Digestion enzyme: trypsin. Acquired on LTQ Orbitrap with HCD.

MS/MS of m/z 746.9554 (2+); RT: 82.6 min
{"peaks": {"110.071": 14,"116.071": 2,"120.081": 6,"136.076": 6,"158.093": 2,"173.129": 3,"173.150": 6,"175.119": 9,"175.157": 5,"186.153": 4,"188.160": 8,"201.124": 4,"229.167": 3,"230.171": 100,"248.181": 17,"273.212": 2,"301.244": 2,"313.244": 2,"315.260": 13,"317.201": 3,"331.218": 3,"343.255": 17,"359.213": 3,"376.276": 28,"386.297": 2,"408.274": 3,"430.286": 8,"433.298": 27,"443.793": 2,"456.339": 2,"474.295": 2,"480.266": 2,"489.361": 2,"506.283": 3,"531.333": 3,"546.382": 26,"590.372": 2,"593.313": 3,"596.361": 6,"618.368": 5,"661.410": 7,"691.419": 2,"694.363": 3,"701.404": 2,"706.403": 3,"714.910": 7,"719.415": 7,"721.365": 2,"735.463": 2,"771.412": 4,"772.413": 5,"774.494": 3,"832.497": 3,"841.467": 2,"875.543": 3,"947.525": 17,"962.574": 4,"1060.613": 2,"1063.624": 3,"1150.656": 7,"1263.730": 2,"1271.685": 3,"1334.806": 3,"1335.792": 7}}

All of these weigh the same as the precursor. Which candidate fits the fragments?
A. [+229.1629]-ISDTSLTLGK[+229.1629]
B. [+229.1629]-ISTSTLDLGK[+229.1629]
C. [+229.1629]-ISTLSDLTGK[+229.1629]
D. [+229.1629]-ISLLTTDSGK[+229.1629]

Option B. The number of matched b and y ions is 9 for A, 17 for B, 9 for C and 7 for D.

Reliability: 0.99
Labelled peaks: y_1 (376.276); y_2 (433.298); y_3 (546.382); y_4 (661.410); y_5 (774.494); y_6 (875.543); y_7 (962.574); y_8 (1063.624); y_9 (1150.656); b_1 (343.255); b_2 (430.286); b_3 (531.333); b_4 (618.368); b_5 (719.415); b_6 (832.497); b_7 (947.525); b_8 (1060.613); b_5-H2O (701.404); a_1 (315.260); a_4 (590.372); a_5 (691.419); intact tag (230.171)